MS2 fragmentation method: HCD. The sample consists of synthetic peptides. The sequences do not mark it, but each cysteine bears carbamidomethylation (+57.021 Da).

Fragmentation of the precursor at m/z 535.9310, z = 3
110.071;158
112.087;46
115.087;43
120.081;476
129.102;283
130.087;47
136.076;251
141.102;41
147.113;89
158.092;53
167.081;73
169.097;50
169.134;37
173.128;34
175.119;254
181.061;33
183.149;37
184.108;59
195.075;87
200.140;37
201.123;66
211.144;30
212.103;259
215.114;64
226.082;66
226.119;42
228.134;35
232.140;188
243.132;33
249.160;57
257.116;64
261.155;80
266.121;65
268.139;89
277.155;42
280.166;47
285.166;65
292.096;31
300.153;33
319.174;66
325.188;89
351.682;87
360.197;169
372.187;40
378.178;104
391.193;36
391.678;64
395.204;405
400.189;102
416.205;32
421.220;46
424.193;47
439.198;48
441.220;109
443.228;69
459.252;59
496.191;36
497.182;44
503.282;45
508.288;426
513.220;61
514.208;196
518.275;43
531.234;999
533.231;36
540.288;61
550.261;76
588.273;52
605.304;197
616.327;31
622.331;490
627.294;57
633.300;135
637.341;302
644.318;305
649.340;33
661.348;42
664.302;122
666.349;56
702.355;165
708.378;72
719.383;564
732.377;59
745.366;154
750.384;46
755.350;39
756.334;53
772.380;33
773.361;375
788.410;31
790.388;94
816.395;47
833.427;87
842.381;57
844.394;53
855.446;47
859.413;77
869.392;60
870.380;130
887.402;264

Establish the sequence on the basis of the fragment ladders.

The precursor, m/z 535.9310 with charge state 3+, has neutral mass 1604.771 Da.

y series, read from the C-terminus, beginning at water plus a proton (19.018):
y1 175.119: +156.101 = R
y2 232.140: +57.021 = G
y3 395.204: +163.064 = Y
y4 508.288: +113.084 = L/I
y5 622.331: +114.043 = N
y6 719.383: +97.052 = P
y7 833.427: +114.044 = N
Whole peptide (MH+) minus the last y ion: 772.35 = a gap (residues unknown)

For the b series, read from the N-terminus and start from a proton (1.007):
b2 285.166: +284.159 = tentatively Q + R, order unknown
b3 416.205: +131.039 = M
b4 531.234: +115.029 = D
b5 644.318: +113.084 = L/I
b6 773.361: +129.043 = E
b7 887.402: +114.041 = N

What the steps support is <284.159>MDLENPNLYGR; they leave the rest open. L is written for L/I.

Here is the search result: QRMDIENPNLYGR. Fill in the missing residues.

The gap of 284.159 is QR, calculated 284.160.
Total: 1604.773 Da calculated, 1604.771 Da from the precursor.

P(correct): 99%
Peak annotations:
175.12,y1
232.14,y2
395.20,y3
508.29,y4
622.33,y5
719.38,y6
360.20,y6(2+)
833.43,y7
285.17,b2
416.21,b3
531.23,b4
266.12,b4(2+)
644.32,b5
773.36,b6
887.40,b7
158.09,y1-17
215.11,y2-17
378.18,y3-17
605.30,y5-17
702.36,y6-17
351.68,y6-17(2+)
816.40,y7-17
268.14,b2-17
513.22,b4-18
514.21,b4-17
257.12,b4-18(2+)
627.29,b5-17
755.35,b6-18
756.33,b6-17
869.39,b7-18
870.38,b7-17
616.33,a5
745.37,a6
859.41,a7
184.11,internal NP-28
200.14,internal NL-28
212.10,internal NP
228.13,internal NL
243.13,internal IE
249.16,internal LY-28
277.16,internal LY
325.19,internal PNL
112.09,imm R-17
136.08,imm Y